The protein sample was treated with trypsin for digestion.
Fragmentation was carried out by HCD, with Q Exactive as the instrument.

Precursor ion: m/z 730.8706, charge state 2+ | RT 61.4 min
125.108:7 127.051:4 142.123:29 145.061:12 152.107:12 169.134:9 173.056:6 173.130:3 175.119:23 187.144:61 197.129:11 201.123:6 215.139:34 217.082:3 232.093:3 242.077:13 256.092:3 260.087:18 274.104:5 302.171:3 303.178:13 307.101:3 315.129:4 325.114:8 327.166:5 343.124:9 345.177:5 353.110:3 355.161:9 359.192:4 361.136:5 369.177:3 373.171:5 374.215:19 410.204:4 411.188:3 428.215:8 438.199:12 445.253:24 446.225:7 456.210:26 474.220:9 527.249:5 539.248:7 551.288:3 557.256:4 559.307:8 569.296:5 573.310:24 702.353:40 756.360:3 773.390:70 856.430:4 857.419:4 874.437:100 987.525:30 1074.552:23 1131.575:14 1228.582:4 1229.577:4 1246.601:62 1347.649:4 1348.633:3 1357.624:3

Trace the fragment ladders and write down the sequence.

The neutral mass calculated from the precursor m/z 730.8706 and charge 2+ is 1459.727 Da.

Take water plus a proton (19.018) as the start and read the y series from the C-terminus:
y1 175.119: +156.101 = R
y2 303.178: +128.059 = Q
y3 374.215: +71.037 = A
y4 445.253: +71.038 = A
y5 573.310: +128.057 = Q
y6 702.353: +129.043 = E
y7 773.390: +71.037 = A
y8 874.437: +101.047 = T
y9 987.525: +113.088 = L/I
y10 1074.552: +87.027 = S
y11 1131.575: +57.023 = G
y12 1246.601: +115.026 = maybe D
y13 1347.649: +101.048 = T
Subtract the last y ion from the whole peptide (MH+): 113.08 = L/I

b series, N-terminal end first, starting from the mass of a proton (1.007):
b2 215.139: +214.132 = a gap that may be L/I + T (this step gives no order)
b 474.220: +259.081 = a gap that may be C(+57.02) + V, or M + Q (this step gives no order)

These singly charged ions give only part of the sequence: LT(115.026 Da)GSLTAEQAAQR. Read L as L or I.

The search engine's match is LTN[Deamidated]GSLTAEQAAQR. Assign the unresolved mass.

N[Deamidated] accounts for the 115.026 gap (calc. 115.027).
Total: 1459.727 Da calculated, 1459.727 Da from the precursor.

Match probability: 0.99
Fragment assignments: int. GS-H2O at 127.051; int. GS at 145.061; int. N[Deamidated]G at 173.056; int. SL-CO at 173.130; y1 at 175.119; a2 at 187.144; b2-H2O at 197.129; int. SL at 201.123; b2 at 215.139; int. TN[Deamidated] at 217.082; int. N[Deamidated]GS-H2O at 242.077; int. TN[Deamidated]G-H2O at 256.092; int. N[Deamidated]GS at 260.087; int. TN[Deamidated]G at 274.104; a3 at 302.171; y2 at 303.178; int. GSLT at 359.192; int. TN[Deamidated]GS at 361.136; b4-H2O at 369.177; int. N[Deamidated]GSL at 373.171; y3 at 374.215; y4 at 445.253; a5 at 446.225; b5-H2O at 456.210; b5 at 474.220; b6-H2O at 569.296; y5 at 573.310; y6 at 702.353; y7-NH3 at 756.360; y7 at 773.390; y8-H2O at 856.430; y8-NH3 at 857.419; y8 at 874.437; y9 at 987.525; y10 at 1074.552; y11 at 1131.575; y12-H2O at 1228.582; y12-NH3 at 1229.577; y12 at 1246.601; y13 at 1347.649